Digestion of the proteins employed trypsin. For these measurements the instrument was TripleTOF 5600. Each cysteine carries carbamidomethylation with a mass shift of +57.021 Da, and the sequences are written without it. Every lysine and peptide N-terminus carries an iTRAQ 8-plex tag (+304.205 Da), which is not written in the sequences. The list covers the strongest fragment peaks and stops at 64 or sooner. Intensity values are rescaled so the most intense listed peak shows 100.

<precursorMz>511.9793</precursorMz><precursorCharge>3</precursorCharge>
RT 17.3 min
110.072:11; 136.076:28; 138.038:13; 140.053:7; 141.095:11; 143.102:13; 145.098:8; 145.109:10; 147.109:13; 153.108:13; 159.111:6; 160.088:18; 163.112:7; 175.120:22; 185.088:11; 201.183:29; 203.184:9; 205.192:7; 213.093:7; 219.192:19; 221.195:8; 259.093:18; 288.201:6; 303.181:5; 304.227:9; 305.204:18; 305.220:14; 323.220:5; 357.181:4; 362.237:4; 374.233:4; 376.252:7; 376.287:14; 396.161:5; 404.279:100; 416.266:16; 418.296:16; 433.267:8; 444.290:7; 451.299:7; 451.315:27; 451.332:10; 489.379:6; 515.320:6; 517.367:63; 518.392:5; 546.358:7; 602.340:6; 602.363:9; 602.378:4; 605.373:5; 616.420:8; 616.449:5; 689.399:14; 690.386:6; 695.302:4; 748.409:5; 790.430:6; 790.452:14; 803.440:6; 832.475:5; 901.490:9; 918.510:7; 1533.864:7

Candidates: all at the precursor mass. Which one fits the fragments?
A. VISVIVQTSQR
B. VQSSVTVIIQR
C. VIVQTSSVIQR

Which one? C, VIVQTSSVIQR.

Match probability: 99%
Fragment annotation:
175.12 y1
303.18 y2
416.27 y3
515.32 y4
602.36 y5
689.40 y6
790.45 y7
918.51 y8
404.28 b1
517.37 b2
616.45 b3
901.49 y8-NH3
376.29 a1
489.38 a2